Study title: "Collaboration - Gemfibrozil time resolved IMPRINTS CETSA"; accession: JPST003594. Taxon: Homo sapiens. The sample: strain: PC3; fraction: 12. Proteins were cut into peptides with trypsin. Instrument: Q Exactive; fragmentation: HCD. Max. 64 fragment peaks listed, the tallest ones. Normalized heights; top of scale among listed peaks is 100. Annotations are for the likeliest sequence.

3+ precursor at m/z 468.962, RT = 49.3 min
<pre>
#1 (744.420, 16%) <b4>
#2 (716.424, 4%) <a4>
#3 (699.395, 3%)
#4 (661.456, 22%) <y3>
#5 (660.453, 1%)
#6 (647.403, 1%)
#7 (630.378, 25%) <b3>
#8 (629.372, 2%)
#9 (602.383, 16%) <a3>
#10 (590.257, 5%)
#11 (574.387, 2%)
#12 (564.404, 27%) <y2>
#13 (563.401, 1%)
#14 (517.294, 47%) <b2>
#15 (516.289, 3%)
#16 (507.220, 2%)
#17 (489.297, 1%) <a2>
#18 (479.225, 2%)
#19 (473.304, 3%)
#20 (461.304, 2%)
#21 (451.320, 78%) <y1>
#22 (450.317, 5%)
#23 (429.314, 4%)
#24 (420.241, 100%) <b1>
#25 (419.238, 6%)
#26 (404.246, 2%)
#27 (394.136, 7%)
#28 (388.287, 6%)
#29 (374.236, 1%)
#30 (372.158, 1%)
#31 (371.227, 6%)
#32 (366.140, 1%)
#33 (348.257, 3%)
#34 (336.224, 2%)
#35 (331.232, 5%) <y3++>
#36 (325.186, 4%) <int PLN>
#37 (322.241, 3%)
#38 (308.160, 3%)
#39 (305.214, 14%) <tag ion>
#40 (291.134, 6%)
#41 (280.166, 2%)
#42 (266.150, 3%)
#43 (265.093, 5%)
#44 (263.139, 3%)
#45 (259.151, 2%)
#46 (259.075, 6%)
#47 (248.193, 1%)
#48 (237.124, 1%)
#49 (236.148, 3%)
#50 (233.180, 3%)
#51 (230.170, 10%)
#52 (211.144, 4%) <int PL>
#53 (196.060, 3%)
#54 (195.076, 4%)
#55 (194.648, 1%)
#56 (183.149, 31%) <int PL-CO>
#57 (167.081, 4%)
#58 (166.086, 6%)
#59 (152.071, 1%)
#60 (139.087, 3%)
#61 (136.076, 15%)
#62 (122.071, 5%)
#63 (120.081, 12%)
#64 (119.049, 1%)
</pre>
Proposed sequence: [+304.2071]-DPLNPIK[+304.2071]
Probability: 99%
Matched intensity: 69%
Bonds covered: 6 of 6
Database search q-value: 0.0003
Source protein: Inorganic pyrophosphatase (PPA1, Q15181)
Organism: Homo sapiens
Residues whose order the peaks leave open: none